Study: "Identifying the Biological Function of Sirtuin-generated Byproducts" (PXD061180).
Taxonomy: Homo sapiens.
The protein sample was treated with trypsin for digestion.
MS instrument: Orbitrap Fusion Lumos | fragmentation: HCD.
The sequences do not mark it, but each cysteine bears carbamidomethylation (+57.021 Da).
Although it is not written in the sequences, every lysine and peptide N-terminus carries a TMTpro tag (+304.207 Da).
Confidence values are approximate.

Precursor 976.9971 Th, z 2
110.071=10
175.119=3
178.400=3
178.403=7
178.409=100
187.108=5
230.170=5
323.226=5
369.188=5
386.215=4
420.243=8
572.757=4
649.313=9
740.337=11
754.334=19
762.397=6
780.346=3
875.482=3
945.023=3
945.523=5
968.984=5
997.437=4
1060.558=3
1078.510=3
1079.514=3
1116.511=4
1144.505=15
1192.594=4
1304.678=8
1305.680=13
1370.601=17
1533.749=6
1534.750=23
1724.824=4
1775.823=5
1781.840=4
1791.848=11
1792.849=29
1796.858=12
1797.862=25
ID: DGGDIINALCFSPNR
Conf.: 90%
Alternative assignments: none found
Calculated monoisotopic mass: 1951.9747 Da; Backbone bonds with an ion: 8 of 14; Protein: Small ribosomal subunit protein RACK1 (RACK1, P63244); Protein's organism: Homo sapiens; Termini: one end was not made by the enzyme
What each peak is: 175.119 = y1; 386.215 = y3; 780.346 = y6; 1078.510 = y9; 1304.678 = y11; 1533.749 = y14; 420.243 = b1; 649.313 = b4; 762.397 = b5; 875.482 = b6; 1060.558 = b8; 369.188 = y3-NH3; 1079.514 = y9 M+1